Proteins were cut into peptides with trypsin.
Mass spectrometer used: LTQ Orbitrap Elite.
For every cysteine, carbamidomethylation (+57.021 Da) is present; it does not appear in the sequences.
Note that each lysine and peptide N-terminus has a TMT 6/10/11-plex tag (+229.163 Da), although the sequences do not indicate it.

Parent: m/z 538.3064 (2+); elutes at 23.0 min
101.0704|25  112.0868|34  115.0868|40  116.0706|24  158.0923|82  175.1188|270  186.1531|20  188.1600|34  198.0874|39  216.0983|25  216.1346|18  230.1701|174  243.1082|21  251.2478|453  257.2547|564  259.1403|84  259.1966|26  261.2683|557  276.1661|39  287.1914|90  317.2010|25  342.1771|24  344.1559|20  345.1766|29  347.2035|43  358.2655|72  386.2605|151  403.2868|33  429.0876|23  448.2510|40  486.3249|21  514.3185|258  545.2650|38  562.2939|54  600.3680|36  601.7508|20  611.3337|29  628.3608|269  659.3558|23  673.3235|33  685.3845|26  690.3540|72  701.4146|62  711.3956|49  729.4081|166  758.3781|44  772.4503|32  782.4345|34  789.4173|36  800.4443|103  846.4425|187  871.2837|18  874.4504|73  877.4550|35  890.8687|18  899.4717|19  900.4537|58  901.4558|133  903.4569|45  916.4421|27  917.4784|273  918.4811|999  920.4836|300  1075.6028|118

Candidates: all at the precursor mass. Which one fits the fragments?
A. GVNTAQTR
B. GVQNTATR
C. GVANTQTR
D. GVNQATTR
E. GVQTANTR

B. Matched b and y ions per candidate: 7 for A, 13 for B, 7 for C, 9 for D and 9 for E.

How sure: confident
Peaks accounted for:
y1 175.12
y2 276.17
y3 347.20
y4 448.25
y5 562.29
y6 690.35
y7 789.42
b1 287.19
b2 386.26
b3 514.32
b4 628.36
b5 729.41
b6 800.44
y1-NH3 158.09
y2-NH3 259.14
y5-NH3 545.27
y6-NH3 673.32
b4-NH3 611.33
b5-H2O 711.40
b6-H2O 782.43
a1 259.20
a2 358.27
a3 486.32
a4 600.37
a5 701.41
a6 772.45
parent 1075.60
int VQN 342.18
int QNT 344.16
immonium Q 101.07
immonium R-NH3 112.09
whole tag 230.17